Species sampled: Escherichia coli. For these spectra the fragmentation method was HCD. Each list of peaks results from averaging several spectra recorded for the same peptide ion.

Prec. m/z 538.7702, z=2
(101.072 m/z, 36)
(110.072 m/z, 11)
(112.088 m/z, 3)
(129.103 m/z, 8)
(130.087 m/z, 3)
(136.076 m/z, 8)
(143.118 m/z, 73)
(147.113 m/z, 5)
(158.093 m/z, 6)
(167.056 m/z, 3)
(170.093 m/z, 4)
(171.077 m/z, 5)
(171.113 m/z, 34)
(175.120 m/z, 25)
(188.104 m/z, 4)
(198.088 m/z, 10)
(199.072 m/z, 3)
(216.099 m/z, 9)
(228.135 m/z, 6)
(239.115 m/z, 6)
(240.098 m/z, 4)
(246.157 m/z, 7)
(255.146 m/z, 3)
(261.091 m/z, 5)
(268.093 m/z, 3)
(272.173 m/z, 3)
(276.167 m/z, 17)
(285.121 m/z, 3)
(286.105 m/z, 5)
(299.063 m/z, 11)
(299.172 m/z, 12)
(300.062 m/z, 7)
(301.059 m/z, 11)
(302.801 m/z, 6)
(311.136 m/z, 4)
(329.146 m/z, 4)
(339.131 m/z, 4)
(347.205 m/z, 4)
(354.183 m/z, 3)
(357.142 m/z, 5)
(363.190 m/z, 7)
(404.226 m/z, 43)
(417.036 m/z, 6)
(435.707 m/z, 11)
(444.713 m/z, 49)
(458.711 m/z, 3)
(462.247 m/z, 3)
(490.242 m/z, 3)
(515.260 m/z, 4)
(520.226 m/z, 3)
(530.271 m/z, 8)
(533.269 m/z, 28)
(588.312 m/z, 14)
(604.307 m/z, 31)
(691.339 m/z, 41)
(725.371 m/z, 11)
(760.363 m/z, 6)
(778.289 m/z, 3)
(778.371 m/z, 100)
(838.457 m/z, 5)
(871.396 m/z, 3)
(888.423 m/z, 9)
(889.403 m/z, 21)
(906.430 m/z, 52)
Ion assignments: 175.120: y_1 | 246.157: y_2 | 347.205: y_3 | 404.226: y_4 | 533.269: y_5 | 604.307: y_6 | 691.339: y_7 | 778.371: y_8 | 906.430: y_9 | 171.113: b_2 | 299.172: b_3 | 158.093: y_1-NH3 | 515.260: y_5-H2O | 760.363: y_8-H2O | 888.423: y_9-H2O | 889.403: y_9-NH3 | 444.713: y_9-H2O(2+) | 143.118: a_2 | 188.104: int. QS-CO | 198.088: int. QS-H2O | 216.099: int. QS | 228.135: int. VQ | 101.072: immonium Q | 112.088: immonium R-NH3
Interpretation: AVQSSAEGTAR - almost certain, 99%
Molecular formula: C42H73N15O18 | Share of listed intensity explained: 72% | Bonds covered: 9 of 10